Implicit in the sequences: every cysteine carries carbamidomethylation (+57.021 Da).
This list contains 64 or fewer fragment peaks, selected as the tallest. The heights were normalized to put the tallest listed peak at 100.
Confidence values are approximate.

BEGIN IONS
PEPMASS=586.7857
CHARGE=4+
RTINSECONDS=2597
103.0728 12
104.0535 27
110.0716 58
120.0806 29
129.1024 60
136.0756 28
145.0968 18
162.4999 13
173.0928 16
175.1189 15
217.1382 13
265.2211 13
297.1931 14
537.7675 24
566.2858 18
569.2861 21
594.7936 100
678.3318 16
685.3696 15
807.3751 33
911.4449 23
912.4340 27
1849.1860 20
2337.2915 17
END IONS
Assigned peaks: {"y5": 678.3318, "y6 +E": 807.3751, "y9++ +PGI": 537.7675, "y10++ +G": 566.2858, "y11++ +G": 594.7936, "b2 +TA": 173.0928, "b9": 912.4340, "y1-H2O": 129.1024, "a2": 145.0968, "immonium M": 104.0535, "immonium H": 110.0716}
What it could be: {"TAIHTAAMDMLGGPGIESQCRK": 0.90}
Calculated monoisotopic mass: 2343.1134 Da | Protein match: Hydroxysteroid dehydrogenase-like protein 2 (HSDL2, Q6YN16) | Organism: Homo sapiens

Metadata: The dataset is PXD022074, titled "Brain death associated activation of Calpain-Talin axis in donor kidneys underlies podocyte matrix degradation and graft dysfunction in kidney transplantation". This one is from Homo sapiens. Recorded for this sample: run type: fraction series; material: kidney cortex biopsy, pooled; fraction: gel slice 14. Digestion: trypsin. Spectrometer: Q Exactive HF.